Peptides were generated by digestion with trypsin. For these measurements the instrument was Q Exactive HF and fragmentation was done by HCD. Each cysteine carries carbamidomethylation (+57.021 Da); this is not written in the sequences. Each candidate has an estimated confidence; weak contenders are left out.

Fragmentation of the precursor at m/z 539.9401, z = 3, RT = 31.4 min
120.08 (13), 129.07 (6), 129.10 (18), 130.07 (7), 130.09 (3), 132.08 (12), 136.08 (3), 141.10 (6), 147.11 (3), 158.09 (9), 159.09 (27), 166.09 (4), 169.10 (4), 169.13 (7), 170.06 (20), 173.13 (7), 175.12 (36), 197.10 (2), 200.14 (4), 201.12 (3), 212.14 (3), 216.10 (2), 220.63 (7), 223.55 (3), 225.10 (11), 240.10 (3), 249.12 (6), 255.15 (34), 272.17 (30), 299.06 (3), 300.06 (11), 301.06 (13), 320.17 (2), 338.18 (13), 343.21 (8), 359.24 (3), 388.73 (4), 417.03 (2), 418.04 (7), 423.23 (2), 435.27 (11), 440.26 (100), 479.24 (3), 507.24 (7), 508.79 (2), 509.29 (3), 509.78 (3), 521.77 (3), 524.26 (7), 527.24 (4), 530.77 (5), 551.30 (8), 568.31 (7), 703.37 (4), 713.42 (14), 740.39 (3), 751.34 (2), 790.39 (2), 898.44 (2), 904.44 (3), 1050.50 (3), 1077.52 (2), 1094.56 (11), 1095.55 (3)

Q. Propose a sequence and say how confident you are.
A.
* WLSHPVSNEQPAPR (prob. 99%)

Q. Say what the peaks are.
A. 141.10 internal PA-CO, 158.09 y1-NH3, 159.09 immonium W, 169.10 internal PA, 173.13 internal LS-CO, 175.12 y1, 197.10 internal SH-CO, 201.12 internal LS, 220.63 y4^2, 225.10 internal SH, 255.15 y2-NH3, 272.17 y2, 320.17 internal LSH-H2O, 338.18 internal LSH, 343.21 y3, 423.23 y4-NH3, 440.26 y4, 524.26 b4, 527.24 internal PVSNE, 551.30 y5-NH3, 568.31 y5, 898.44 y8, 904.44 b8-NH3, 1050.50 b9, 1077.52 y10-NH3, 1094.56 y10

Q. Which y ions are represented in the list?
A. y1, y2, y3, y4, y5, y8 and y10.

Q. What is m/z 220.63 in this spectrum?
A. m/z 220.63 represents y4^2, namely the last 4 residues (PAPR), charge 2+.

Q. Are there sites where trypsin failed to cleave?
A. Missed sites: 0.

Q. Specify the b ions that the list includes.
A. b4 and b9.